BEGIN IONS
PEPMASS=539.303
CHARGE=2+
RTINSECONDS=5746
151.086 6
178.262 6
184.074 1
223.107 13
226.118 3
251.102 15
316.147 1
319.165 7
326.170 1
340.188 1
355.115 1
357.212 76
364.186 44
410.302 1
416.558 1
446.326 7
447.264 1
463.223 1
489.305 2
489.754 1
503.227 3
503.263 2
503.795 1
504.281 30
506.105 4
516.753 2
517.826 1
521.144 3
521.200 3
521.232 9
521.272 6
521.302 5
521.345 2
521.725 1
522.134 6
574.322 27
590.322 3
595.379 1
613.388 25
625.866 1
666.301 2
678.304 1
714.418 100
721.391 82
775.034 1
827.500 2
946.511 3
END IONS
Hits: {"SYIPLFPQL": "50%", "SYIPIFPQL": "50%"}
Fragment matches for the first candidate: y(6) (714.418); b(6) (721.391); y(3) (357.212); b(3) (364.186); y(4) (504.281); b(5) (574.322); b(2) (251.102); a(2) (223.107); int(PQ) (226.118); y(7) (827.500); y(3)-NH3 (340.188)

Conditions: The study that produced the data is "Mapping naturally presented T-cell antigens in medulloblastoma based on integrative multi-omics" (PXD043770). The origin of the sample is Homo sapiens. Sample details: material: brain tumor tissue; clinical group: medulloblastoma; extract: HLA class I immunoprecipitation (W6/32). Was there a digestion step? No, the peptides were measured without protease treatment. These are CID spectra acquired on Orbitrap Fusion Lumos.